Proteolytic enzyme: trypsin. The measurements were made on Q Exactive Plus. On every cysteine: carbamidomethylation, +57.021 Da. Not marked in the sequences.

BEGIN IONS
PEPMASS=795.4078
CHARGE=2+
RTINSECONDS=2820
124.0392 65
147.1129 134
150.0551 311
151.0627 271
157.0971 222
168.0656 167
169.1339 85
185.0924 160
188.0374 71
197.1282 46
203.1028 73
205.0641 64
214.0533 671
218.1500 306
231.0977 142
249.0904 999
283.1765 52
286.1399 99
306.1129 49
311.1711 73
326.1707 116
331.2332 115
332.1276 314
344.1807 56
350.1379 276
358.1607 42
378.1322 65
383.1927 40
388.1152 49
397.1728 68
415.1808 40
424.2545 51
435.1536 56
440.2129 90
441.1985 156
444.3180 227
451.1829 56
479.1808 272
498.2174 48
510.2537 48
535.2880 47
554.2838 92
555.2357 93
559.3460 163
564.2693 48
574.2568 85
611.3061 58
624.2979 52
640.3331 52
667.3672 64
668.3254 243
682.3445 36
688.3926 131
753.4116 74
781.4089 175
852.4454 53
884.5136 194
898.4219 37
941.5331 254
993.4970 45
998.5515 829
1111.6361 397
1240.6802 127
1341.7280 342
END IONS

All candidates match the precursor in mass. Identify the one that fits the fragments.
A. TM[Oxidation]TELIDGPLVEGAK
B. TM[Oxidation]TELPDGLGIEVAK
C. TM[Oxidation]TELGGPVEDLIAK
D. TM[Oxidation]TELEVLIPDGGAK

Option C: TM[Oxidation]TELGGPVEDLIAK.

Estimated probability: 0.99
Peak labels: y1 at 147.1129 | y2 at 218.1500 | y3 at 331.2332 | y4 at 444.3180 | y5 at 559.3460 | y6 at 688.3926 | y8 at 884.5136 | y9 at 941.5331 | y10 at 998.5515 | y11 at 1111.6361 | y12 at 1240.6802 | y13 at 1341.7280 | b2 at 249.0904 | b3 at 350.1379 | b4 at 479.1808 | b2-CH4SO at 185.0924 | b3-CH4SO at 286.1399 | b3-H2O at 332.1276 | b4-CH4SO at 415.1808 | b5-H2O at 574.2568 | a4 at 451.1829 | internal-PV-CO at 169.1339 | internal-PV at 197.1282 | internal-TE-CO at 203.1028 | internal-TE at 231.0977 | internal-GGPV at 311.1711 | internal-PVE at 326.1707 | internal-TEL at 344.1807 | internal-EDL at 358.1607 | internal-M[Oxidation]TE at 378.1322 | internal-GPVE at 383.1927 | internal-PVED at 441.1985 | internal-PVEDL at 554.2838 | internal-PVEDLI at 667.3672